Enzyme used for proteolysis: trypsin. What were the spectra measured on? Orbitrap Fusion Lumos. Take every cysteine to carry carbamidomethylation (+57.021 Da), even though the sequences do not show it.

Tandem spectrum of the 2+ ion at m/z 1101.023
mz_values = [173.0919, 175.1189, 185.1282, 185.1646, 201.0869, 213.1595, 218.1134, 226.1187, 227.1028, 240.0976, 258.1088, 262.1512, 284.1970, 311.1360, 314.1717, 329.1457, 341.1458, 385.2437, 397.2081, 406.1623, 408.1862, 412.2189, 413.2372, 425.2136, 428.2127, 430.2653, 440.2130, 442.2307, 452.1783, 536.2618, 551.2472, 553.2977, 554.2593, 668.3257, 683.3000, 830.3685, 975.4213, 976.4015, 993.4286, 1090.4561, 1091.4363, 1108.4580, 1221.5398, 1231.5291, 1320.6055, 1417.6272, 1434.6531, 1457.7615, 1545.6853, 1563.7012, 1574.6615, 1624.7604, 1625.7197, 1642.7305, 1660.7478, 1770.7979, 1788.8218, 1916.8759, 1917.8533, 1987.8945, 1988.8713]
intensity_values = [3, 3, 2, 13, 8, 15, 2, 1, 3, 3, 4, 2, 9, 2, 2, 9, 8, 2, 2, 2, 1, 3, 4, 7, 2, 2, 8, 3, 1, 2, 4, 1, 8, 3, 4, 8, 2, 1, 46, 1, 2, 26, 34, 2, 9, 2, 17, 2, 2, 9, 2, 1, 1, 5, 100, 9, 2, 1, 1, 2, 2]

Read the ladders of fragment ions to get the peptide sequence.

From precursor m/z 1101.023 and charge 2+, the neutral mass comes to 2200.031 Da.

From a start of water plus a proton (19.018), the y ions read from the C-terminal end:
y1 175.1189: +156.1011 = R
y2 262.1512: +87.0323 = S
y3 425.2136: +163.0624 = Y
y4 554.2593: +129.0457 = E
y5 683.3000: +129.0407 = E
y6 830.3685: +147.0685 = F
y7 993.4286: +163.0601 = Y
y8 1108.4580: +115.0294 = D
y9 1221.5398: +113.0818 = L/I
y10 1320.6055: +99.0657 = V
y11 1434.6531: +114.0476 = N
y12 1563.7012: +129.0481 = E
y13 1660.7478: +97.0466 = P
y14 1788.8218: +128.0740 = Q
y15 1917.8533: +129.0315 = E
y16 1988.8713: +71.0180 = A
Subtract the last y ion from the whole peptide (MH+): 212.17 = a gap (could be L/I + V, in either order)

Reading the b ions from the N-terminus, with a proton (1.007) as the start:
b2 213.1595: +212.1522 = a gap (could be L/I + V, in either order)
b3 284.1970: +71.0375 = A
b4 413.2372: +129.0402 = E

These singly charged ions give only part of the sequence: [212.1522]AEQPENVLDYFEEYSR. L stands for leucine or isoleucine, which have the same mass.

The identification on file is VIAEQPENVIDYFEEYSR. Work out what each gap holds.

VI accounts for the 212.1522 gap (calc. 212.152).
The whole peptide comes to 2200.032 Da, against 2200.031 measured.

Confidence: 0.99
Peak assignments: 173.0919: int. AE-CO, 175.1189: y(1), 185.1282: int. IA, 185.1646: a(2), 201.0869: int. AE, 213.1595: b(2), 226.1187: int. QP, 227.1028: int. PE, 240.0976: int. EQ-H2O, 258.1088: int. EQ, 262.1512: y(2), 284.1970: b(3), 311.1360: int. AEQ-H2O, 314.1717: int. IAE, 329.1457: int. AEQ, 341.1458: int. PEN, 385.2437: a(4), 406.1623: int. FEE, 408.1862: y(3)-NH3, 413.2372: b(4), 425.2136: y(3), 440.2130: int. PENV, 442.2307: int. IAEQ, 553.2977: int. PENVI, 554.2593: y(4), 668.3257: int. PENVID, 683.3000: y(5), 830.3685: y(6), 975.4213: y(7)-H2O, 976.4015: y(7)-NH3, 993.4286: y(7), 1090.4561: y(8)-H2O, 1091.4363: y(8)-NH3, 1108.4580: y(8), 1221.5398: y(9), 1320.6055: y(10), 1417.6272: y(11)-NH3, 1434.6531: y(11), 1545.6853: y(12)-H2O, 1563.7012: y(12), 1642.7305: y(13)-H2O, 1660.7478: y(13), 1770.7979: y(14)-H2O, 1788.8218: y(14), 1917.8533: y(15), 1988.8713: y(16)